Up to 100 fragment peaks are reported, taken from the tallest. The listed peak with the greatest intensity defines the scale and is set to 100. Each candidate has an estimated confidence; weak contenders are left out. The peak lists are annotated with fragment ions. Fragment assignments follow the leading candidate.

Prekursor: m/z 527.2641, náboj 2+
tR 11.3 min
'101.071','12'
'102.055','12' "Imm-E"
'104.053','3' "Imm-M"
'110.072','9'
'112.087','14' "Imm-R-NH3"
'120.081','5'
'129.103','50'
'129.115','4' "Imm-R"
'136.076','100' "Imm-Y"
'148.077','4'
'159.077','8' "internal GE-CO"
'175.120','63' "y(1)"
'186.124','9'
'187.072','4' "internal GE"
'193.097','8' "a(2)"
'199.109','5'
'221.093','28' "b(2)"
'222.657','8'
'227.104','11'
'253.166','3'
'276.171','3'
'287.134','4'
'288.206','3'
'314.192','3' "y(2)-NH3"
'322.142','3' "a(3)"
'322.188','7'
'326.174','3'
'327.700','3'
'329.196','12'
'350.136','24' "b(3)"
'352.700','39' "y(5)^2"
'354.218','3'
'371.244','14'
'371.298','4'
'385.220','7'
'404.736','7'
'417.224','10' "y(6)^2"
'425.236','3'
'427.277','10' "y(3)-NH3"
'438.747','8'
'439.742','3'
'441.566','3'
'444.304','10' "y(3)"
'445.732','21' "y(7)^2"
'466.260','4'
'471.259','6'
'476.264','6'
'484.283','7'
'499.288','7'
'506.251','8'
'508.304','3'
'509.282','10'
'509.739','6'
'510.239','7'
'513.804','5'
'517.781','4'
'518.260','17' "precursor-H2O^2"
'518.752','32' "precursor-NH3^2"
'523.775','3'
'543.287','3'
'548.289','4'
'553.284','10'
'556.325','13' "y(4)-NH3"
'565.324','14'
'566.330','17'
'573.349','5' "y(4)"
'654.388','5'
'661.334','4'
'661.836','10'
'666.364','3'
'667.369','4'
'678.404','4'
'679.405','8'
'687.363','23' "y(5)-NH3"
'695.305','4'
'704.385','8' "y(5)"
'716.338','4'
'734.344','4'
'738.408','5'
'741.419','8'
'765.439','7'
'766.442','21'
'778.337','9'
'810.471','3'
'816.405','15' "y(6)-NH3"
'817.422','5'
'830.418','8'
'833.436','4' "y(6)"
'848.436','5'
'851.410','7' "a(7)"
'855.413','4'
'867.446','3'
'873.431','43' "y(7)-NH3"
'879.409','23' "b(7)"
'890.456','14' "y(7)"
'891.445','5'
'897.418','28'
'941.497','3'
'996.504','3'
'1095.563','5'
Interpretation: YGEMELRR
Estimated confidence: near certain
Runners-up: none found
PTMs: none; Mass error: +6.0 ppm; Explained intensity: 53%; Backbone bonds with an ion: 6 of 7; Protein match: Probable butyrate kinase (buk, A0A8S0VXN8); Protein positions: 230-237; Neutral mass: 1052.514 Da

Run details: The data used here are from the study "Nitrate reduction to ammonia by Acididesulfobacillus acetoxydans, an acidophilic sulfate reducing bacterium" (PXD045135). Source organism: Acididesulfobacillus acetoxydans. Conditions of this sample: strain: DSM 29876; material: cells; medium: anoxic basal medium with glycerol and yeast extract; time: mid-exponential phase; treatment: nitrate as electron acceptor (20 mM nitrate). Proteins were cut into peptides with trypsin. Tandem mass spectra were obtained on Orbitrap Exploris 480 by means of HCD fragmentation.